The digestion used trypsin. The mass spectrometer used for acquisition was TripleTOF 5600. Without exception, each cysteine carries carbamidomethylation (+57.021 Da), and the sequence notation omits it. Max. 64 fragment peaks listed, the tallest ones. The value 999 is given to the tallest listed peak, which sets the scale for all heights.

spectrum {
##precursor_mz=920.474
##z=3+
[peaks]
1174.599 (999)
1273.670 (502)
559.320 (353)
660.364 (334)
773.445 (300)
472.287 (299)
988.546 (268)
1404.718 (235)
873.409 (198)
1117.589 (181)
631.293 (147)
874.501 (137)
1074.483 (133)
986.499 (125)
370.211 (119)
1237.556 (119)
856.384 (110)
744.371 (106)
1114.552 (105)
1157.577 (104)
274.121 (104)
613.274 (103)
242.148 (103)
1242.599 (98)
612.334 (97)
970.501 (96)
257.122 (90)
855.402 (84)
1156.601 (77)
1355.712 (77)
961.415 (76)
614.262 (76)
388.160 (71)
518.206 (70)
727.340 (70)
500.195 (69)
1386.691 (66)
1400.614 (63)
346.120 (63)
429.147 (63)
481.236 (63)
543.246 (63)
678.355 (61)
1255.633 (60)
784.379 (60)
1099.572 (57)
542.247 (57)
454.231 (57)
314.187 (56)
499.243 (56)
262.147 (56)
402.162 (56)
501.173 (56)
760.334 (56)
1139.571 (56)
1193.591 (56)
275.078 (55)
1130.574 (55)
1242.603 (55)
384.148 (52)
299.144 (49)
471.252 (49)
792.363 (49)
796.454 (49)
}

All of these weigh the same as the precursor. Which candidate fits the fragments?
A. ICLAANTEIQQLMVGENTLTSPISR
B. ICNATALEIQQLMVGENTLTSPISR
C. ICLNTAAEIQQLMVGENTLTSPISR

Selected: B, ICNATALEIQQLMVGENTLTSPISR.

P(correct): 0.99
Ion assignments:
m/z 262.15: y2 +SR
m/z 472.29: y4 +PI
m/z 559.32: y5 +S
m/z 660.36: y6 +T
m/z 773.45: y7 +L
m/z 874.50: y8 +T
m/z 988.55: y9 +N
m/z 1117.59: y10 +E
m/z 1174.60: y11 +G
m/z 1273.67: y12 +V
m/z 1404.72: y13 +M
m/z 274.12: b2 +IC
m/z 388.16: b3 +N
m/z 631.29: b6 +ATA
m/z 744.37: b7 +L
m/z 873.41: b8 +E
m/z 986.50: b9 +I
m/z 1114.55: b10 +Q
m/z 1242.60: b11 +Q
m/z 1355.71: b12 +L
m/z 1099.57: y10-H2O
m/z 1156.60: y11-H2O
m/z 1157.58: y11-NH3
m/z 1386.69: y13-H2O
m/z 542.25: b5-H2O
m/z 613.27: b6-H2O
m/z 614.26: b6-NH3
m/z 727.34: b7-NH3
m/z 855.40: b8-H2O
m/z 856.38: b8-NH3
m/z 242.15: int IQ
m/z 257.12: int QQ
m/z 275.08: int CN
m/z 346.12: int CNA
m/z 402.16: int GENT